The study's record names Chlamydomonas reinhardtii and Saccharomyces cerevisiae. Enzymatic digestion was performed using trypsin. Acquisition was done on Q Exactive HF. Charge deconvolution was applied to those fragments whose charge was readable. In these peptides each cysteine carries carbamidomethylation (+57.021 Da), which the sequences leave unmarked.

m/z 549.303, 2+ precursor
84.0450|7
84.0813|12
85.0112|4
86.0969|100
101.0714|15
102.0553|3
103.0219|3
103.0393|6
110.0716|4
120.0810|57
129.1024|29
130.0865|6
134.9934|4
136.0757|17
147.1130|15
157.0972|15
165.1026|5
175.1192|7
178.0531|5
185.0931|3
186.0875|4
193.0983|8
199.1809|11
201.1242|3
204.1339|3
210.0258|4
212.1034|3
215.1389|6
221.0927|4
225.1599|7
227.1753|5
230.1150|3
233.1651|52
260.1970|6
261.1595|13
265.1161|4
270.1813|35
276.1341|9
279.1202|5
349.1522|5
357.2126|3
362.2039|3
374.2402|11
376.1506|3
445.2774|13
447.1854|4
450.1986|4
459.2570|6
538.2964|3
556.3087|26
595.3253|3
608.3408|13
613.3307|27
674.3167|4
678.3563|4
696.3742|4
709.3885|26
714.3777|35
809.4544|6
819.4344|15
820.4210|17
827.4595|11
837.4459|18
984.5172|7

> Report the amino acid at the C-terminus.
Lysine [K].

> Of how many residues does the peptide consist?
Residues: 9.

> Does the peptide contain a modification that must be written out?
None to report.

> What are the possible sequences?
1. IFQTYANIK (near certain)

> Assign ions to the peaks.
immonium L/I: 86.0969
immonium F: 120.0810
a2: 233.1651
y1-H2O: 129.1024
y6: 709.3885
y7: 837.4459
y7-NH3: 820.4210
immonium Y: 136.0757
y7-H2O: 819.4344
y1: 147.1130
immonium Q: 101.0714
y4: 445.2774
b2: 261.1595
y5: 608.3408
immonium K-NH3: 84.0813
y3: 374.2402
int FQ: 276.1341
immonium Q-NH3: 84.0450
y8: 984.5172
y1-NH3: 130.0865
y2: 260.1970
int YAN: 349.1522
int AN: 186.0875
int TYAN: 450.1986
int TY: 265.1161
y3-NH3: 357.2126
int QT-H2O: 212.1034
int QT: 230.1150

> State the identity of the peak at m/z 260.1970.
Ion: y2. m/z: 260.1970. Corresponds to the last 2 residues (IK), charge 1+.